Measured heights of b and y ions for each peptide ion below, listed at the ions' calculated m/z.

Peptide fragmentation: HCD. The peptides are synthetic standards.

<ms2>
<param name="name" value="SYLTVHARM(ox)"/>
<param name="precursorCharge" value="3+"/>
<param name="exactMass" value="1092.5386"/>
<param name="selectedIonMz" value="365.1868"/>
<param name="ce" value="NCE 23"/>
<Mz>166.053 251.103 265.629 315.163 322.154 364.187 365.687 393.191 422.229 503.761 530.250 629.319 730.366</Mz>
<height>5 9 11 10 1 1 22 7 100 15 16 8 5</height>
<label>"y1" "b2" "y4^2" "y5^2" "y2" "b3" "y6^2" "y3" "y7^2" "y8^2" "y4" "y5" "y6"</label>
</ms2>

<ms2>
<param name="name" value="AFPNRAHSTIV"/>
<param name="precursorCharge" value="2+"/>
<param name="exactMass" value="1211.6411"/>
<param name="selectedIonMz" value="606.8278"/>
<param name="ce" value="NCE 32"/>
<Mz>219.113 231.170 397.706 441.222 491.746 497.775 548.288 571.309 586.310 657.347 794.406 881.438 897.490 994.543</Mz>
<height>23 11 20 19 30 36 13 5 7 7 21 6 11 100</height>
<label>"b2" "y2" "b7^2" "b8^2" "b9^2" "y9^2" "b10^2" "y10^2" "b5" "b6" "b7" "b8" "y8" "y9"</label>
</ms2>

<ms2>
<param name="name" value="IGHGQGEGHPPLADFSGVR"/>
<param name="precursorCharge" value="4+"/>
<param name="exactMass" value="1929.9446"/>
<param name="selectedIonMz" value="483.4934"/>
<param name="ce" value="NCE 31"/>
<Mz>166.108 175.119 209.624 274.187 283.158 308.172 324.155 331.209 340.162 340.672 356.505 365.193 394.200 417.879 418.241 437.202 456.221 481.259 485.728 493.252 529.785 534.255 534.255 550.273 565.309 590.797 606.627 626.315 626.825 679.316 680.336 683.829 736.337 751.373 757.363 812.397 829.390 864.457 873.396 961.510 970.449 1058.563</Mz>
<height>1 14 6 6 6 10 2 62 1 1 1 3 2 1 100 24 2 1 16 5 6 12 12 2 28 41 1 17 10 4 17 61 3 5 4 1 1 1 22 1 1 1</height>
<label>"y3^2" "y1" "y4^2" "y2" "y5^2" "b3" "b10^3" "y3" "b7^2" "y6^2" "b11^3" "b4" "b12^3" "b13^3" "y4" "b9^2" "b14^3" "y9^2" "b10^2" "b5" "y10^2" "b11^2" "b16^3" "b6" "y5" "b12^2" "y18^3" "b13^2" "y12^2" "b7" "y6" "b14^2" "b8" "y7" "b15^2" "y16^2" "b17^2" "y8" "b9" "y9" "b10" "y10"</label>
</ms2>